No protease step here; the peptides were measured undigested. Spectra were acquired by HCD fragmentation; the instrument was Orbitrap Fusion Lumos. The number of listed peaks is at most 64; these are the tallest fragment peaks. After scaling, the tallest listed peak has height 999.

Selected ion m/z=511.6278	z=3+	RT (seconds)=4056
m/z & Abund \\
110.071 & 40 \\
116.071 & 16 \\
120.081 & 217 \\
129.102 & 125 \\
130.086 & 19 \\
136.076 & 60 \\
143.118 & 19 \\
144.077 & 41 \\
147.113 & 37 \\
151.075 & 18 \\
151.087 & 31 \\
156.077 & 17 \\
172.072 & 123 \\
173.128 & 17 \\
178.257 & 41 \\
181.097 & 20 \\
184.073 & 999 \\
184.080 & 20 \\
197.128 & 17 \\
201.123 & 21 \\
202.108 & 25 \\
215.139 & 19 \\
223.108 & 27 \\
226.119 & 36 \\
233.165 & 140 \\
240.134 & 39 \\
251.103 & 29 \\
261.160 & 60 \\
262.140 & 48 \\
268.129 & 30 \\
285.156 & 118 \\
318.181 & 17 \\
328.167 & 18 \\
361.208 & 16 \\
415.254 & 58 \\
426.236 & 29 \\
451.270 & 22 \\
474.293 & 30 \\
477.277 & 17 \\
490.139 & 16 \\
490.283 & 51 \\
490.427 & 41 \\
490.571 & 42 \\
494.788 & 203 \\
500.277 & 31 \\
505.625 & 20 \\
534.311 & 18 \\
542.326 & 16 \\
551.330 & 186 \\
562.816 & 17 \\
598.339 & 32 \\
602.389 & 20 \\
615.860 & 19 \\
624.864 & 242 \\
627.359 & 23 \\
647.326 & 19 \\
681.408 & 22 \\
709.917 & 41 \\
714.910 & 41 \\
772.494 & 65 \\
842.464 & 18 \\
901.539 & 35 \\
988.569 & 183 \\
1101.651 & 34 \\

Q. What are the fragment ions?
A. 147.11 (y1+), 262.14 (y2+), 361.21 (y3+), 474.29 (y4+), 602.39 (y5+), 772.49 (y7+), 901.54 (y8+), 451.27 (y8++), 988.57 (y9+), 494.79 (y9++), 1101.65 (y10+), 551.33 (y10++), 624.86 (y11++), 681.41 (y12++), 709.92 (y13++), 172.07 (b2+), 285.16 (b3+), 129.10 (y1-H2O+), 130.09 (y1-NH3+), 542.33 (y10-H2O++), 615.86 (y11-H2O++), 268.13 (b3-NH3+), 144.08 (a2+), 505.63 (precursor-H2O+++), 173.13 (int. LS-CO), 201.12 (int. LS), 233.17 (int. LF-CO), 261.16 (int. LF), 318.18 (int. GLF), 120.08 (immonium F)

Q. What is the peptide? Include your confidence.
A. NGLFLSEGLKLVDK 99%

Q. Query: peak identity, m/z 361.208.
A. m/z 361.208, ion y3+, the last 3 residues (VDK), charge 1+.

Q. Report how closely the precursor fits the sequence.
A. Theory gives m/z 511.6276; the error is then +0.4 ppm.

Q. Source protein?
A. Alpha-1-antitrypsin (SERPINA1, P01009), residues 140 to 153.